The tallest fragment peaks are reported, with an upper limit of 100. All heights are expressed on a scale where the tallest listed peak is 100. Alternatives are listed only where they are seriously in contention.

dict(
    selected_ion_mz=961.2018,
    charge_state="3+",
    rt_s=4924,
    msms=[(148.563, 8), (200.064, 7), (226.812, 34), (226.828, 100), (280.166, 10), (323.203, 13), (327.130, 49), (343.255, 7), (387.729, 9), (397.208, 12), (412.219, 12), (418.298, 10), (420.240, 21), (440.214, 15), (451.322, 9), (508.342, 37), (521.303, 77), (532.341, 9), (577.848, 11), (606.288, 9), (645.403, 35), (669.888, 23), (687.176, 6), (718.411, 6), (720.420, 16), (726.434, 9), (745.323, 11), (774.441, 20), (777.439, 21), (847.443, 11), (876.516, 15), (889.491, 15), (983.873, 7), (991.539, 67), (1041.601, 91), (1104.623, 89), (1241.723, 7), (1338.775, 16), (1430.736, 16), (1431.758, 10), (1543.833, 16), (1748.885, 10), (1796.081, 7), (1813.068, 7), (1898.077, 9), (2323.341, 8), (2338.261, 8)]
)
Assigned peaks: 451.322 [y1 +K[TMTpro]], 508.342 [y2 +G], 645.403 [y3 +H], 323.203 [y3++], 774.441 [y4 +E], 387.729 [y4++], 1041.601 [y7 +PGI], 521.303 [y7++], 577.848 [y8++ +L], 1241.723 [y9 +S], 1338.775 [y10 +P], 669.888 [y10++], 726.434 [y11++ +L], 889.491 [y15++], 418.298 [b1 +[TMTpro]-L], 532.341 [b2 +N], 720.420 [b4 +TS], 777.439 [b5 +G], 876.516 [b6 +V], 991.539 [b7 +D], 1104.623 [b8 +L], 1430.736 [b12], 1543.833 [b13 +L], 327.130 [int PGGD], 397.208 [int PGIE], 440.214 [int PGGDL]
Sequence: [TMTpro]-LNTSGVDLPGGDLPSLPGIEHGK[TMTpro]
Match confidence: 99%
Other possibilities: none close
Modified residues: a TMTpro tag on the N-terminus and a TMTpro tag on K23; Molecular formula: C115[13C]14H211N29[15N]4O40; Monoisotopic mass: 2880.5842 Da; Precursor mass error: -0.2 ppm; Matched intensity: 70%; Bond coverage: 16 of 22; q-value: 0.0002; Species: Bdellovibrio bacteriovorus; Measured neutral mass: 2880.584 Da

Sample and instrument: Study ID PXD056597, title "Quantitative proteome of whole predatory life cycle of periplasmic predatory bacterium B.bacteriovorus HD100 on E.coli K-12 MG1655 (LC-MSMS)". The biological material was derived from Bdellovibrio bacteriovorus HD100. Experimental condition: strain: HD100 and K-12 MG1655; material: cell pellet; genotype: wild type; medium: Ca/HEPES buffer. Proteolytic enzyme: trypsin. The instrument was Orbitrap Fusion Lumos.